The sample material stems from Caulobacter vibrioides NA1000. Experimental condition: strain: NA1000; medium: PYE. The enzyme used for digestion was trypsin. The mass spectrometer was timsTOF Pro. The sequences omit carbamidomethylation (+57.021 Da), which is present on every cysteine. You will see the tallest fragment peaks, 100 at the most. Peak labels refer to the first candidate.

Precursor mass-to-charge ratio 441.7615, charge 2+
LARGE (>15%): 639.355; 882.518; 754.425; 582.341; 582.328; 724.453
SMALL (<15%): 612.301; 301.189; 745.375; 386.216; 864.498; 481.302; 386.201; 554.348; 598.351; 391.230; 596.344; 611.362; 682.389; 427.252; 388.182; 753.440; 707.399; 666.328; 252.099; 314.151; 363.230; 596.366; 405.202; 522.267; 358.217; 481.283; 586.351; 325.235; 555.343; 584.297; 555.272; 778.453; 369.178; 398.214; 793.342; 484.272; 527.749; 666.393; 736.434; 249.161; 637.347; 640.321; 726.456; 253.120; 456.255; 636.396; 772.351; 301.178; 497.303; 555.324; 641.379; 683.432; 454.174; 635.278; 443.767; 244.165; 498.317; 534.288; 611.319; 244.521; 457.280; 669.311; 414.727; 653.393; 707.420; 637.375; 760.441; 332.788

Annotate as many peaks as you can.
| m/z | ion |
|---|---|
| 244.165 | y2 |
| 301.189 | y3 |
| 497.303 | y5 |
| 249.161 | y5^2 |
| 724.453 | y7 |
| 386.216 | b4 |
| 582.341 | b6 |
| 639.355 | b7 |
| 636.396 | y6-NH3 |
| 707.420 | y7-NH3 |
| 778.453 | y8-NH3 |
| 554.348 | a6 |
| 611.362 | a7 |
| 882.518 | parent |

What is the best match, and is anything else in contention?
* SAARPVGPK (confidence 95%)

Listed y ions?
y2, y3, y5 and y7.

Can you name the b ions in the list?
b4, b6 and b7.